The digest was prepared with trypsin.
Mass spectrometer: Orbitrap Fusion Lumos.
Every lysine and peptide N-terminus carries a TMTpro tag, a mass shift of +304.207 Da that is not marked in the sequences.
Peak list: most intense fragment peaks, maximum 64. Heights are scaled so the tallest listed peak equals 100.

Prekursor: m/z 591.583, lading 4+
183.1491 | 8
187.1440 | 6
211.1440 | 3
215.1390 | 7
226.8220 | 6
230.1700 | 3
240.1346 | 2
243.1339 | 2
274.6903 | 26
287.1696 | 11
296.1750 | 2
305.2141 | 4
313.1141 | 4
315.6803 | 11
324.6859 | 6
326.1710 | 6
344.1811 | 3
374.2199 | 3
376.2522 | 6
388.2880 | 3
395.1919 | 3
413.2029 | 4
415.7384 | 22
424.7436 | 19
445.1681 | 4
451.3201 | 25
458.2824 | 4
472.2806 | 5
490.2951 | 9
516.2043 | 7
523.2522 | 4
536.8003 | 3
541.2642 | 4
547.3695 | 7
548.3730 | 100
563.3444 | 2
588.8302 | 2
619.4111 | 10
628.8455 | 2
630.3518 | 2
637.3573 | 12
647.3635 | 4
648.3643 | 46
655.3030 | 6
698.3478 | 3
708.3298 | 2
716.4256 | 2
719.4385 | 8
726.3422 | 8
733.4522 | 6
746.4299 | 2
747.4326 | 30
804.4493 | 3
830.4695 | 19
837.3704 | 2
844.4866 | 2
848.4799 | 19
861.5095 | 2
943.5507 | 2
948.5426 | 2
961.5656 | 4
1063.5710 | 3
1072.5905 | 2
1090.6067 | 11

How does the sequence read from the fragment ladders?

The neutral mass calculated from the precursor m/z 591.583 and charge 4+ is 2362.303 Da.

y-ion ladder, read starting at the C-terminus, from H2O plus a proton (19.018):
y1 451.3201: +432.3023 = K(+304.21)
y2 548.3730: +97.0529 = P
y3 619.4111: +71.0381 = A
y4 733.4522: +114.0411 = N
y5 861.5095: +128.0573 = Q
y6 948.5426: +87.0331 = S
y7 1063.5710: +115.0284 = a mass that would fit D
From the last y ion up to MH+: 1299.74 = a gap that this step does not resolve

Starting from a proton (1.007), the b series reads from the N-terminus:
b1 376.2522: +375.2449 = A with the terminal +304.21
b2 490.2951: +114.0429 = N
b4 648.3643: +158.0692 = a gap, perhaps A + S, or G + T
b5 747.4326: +99.0683 = V
b6 848.4799: +101.0473 = T
b7 961.5656: +113.0857 = L/I
b8 1090.6067: +129.0411 = E

From b 1090.6067, y 1063.5710 and the neutral mass: 210.14 = a gap, perhaps L/I + P

So far the sequence reads AN<158.0692>VTLE<210.14><115.0284>SQNAPK, with masses in place of the unread parts. L stands for leucine or isoleucine, which have the same mass.

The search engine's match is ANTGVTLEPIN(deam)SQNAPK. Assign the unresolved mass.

TG accounts for the 158.0692 gap (calc. 158.069).
PI accounts for the 210.14 gap (calc. 210.137).
N(deam) accounts for the 115.0284 gap (calc. 115.027).
Peptide mass: 2362.299 Da (calculated).

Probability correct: 0.98
Peak labels:
451.3201: y1
548.3730: y2
274.6903: y2²⁺
619.4111: y3
733.4522: y4
861.5095: y5
948.5426: y6
1063.5710: y7
588.8302: y8²⁺
637.3573: y9²⁺
376.2522: b1
490.2951: b2
648.3643: b4
747.4326: b5
848.4799: b6
961.5656: b7
1090.6067: b8
716.4256: y4-NH3
844.4866: y5-NH3
628.8455: y9-NH3²⁺
472.2806: b2-H2O
630.3518: b4-H2O
830.4695: b6-H2O
943.5507: b7-H2O
1072.5905: b8-H2O
563.3444: a3
719.4385: a5
183.1491: int PI-CO
187.1440: int TL-CO
211.1440: int PI
215.1390: int TL
243.1339: int LE
326.1710: int PIN(deam)
344.1811: int TLE
413.2029: int PIN(deam)S
445.1681: int N(deam)SQN
541.2642: int PIN(deam)SQ
655.3030: int PIN(deam)SQN
305.2141: cleaved tag